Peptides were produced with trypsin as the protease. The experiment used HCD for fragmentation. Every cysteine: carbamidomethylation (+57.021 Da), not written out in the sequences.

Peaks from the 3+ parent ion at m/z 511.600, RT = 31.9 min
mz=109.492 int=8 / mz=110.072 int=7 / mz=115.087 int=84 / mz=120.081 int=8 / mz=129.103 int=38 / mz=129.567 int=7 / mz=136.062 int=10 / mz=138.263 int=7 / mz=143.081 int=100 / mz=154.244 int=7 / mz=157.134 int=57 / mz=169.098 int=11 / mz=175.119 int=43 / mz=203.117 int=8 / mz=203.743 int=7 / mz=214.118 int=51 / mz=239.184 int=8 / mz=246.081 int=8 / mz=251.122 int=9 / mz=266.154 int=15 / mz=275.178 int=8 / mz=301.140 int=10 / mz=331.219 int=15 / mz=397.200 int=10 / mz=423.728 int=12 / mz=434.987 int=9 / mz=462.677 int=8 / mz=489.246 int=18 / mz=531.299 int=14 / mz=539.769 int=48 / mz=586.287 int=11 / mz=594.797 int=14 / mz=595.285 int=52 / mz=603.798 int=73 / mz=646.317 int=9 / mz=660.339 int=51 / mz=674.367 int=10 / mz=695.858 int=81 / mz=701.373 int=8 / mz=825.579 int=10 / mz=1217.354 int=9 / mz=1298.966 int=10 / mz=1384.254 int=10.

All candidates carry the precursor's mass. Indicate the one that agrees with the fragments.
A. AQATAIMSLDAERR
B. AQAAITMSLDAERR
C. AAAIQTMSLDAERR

C, peptide AAAIQTMSLDAERR.

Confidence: very high
Labelled peaks: 115.087: a(2) | 143.081: b(2) | 175.119: y(1) | 214.118: b(3) | 266.154: y(4)^2+ | 331.219: y(2) | 423.728: y(7)^2+ | 489.246: y(8)^2+ | 531.299: y(4) | 539.769: y(9)^2+ | 594.797: y(10)-H2O^2+ | 595.285: y(10)-NH3^2+ | 603.798: y(10)^2+ | 660.339: y(11)^2+ | 695.858: y(12)^2+